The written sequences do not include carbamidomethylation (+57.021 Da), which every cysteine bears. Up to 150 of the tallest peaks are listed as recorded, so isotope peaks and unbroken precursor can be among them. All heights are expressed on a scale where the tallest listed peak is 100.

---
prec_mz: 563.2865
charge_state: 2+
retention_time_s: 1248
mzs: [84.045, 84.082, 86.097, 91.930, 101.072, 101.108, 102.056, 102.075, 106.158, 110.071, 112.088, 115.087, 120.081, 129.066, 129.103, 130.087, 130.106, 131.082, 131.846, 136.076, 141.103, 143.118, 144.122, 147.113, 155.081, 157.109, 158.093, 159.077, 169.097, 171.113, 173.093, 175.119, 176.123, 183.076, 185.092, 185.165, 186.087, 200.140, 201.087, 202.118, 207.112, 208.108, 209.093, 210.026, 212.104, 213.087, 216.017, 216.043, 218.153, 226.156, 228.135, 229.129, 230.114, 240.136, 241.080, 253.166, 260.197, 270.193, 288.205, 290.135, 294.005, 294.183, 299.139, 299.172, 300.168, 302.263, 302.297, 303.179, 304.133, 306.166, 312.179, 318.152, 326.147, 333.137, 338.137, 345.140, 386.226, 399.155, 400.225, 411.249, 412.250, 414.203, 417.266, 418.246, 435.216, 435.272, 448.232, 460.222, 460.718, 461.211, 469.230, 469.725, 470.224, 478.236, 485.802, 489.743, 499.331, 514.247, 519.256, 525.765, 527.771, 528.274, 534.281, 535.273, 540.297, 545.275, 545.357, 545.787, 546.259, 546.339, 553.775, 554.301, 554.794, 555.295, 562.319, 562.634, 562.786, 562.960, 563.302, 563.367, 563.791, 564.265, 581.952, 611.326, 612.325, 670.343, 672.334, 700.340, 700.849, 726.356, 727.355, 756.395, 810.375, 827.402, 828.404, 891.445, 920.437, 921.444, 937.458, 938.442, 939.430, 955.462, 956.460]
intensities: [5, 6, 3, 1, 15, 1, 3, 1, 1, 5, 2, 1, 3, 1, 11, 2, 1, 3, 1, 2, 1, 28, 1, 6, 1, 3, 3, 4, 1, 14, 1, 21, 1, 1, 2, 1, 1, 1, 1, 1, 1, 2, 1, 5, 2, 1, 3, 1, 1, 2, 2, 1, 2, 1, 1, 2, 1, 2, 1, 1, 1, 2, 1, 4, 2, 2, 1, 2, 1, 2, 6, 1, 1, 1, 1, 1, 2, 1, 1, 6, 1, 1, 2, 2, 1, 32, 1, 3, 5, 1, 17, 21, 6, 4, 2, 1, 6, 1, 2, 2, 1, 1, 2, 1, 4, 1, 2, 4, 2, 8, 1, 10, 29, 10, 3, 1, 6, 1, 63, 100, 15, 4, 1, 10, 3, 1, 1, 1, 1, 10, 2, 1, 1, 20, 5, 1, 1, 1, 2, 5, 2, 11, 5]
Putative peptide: AVQTDAEVHR (near certain, 99%)
Mods: none
Chemical formula: C46H76N16O17
Theoretical neutral mass: 1124.5574 Da
Error: +0.9 ppm
Bond coverage: 9 of 9
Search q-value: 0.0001
Protein match: DUF4139 domain-containing protein (Esi_0069_0067, D8LRN5)
Residues: 193-202
Precursor neutral mass: 1124.558 Da
Residues the ladder does not order: none
Identified fragments:
84.045 E-H2O immonium
101.072 Q immonium
102.056 E immonium
102.075 Q immonium 13C
110.071 H immonium
112.088 R-NH3 immonium
143.118 a2
144.122 a2 13C
157.109 y1-H2O
158.093 y1-NH3
171.113 b2
173.093 internal AE-CO
175.119 y1
176.123 y1 13C
183.076 internal AE-H2O
200.140 internal VQ-CO
201.087 internal AE
202.118 internal QT-CO
212.104 internal QT-H2O
228.135 internal VQ
230.114 internal QT
299.172 b3
306.166 y5++
312.179 y2
345.140 internal QTD
400.225 b4
411.249 y3
412.250 y3 13C
414.203 y7++
469.230 y8-H2O++
469.725 y8-NH3++
470.224 y8-NH3++ 13C
478.236 y8++
519.256 y9-NH3++
527.771 y9++
540.297 y4
611.326 y5
612.325 y5 13C
726.356 y6
727.355 y6 13C
810.375 y7-NH3
827.402 y7
828.404 y7 13C
937.458 y8-H2O
938.442 y8-NH3
955.462 y8
956.460 y8 13C

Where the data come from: Sample: Ectocarpus siliculosus. Conditions of this sample: strain: Ec32; material: histones from isolated nuclei; extract: acid-extracted histones, SDS-PAGE gel band, protease digest. Digested with trypsin. Tandem mass spectra were obtained on Q Exactive HF-X by means of HCD fragmentation.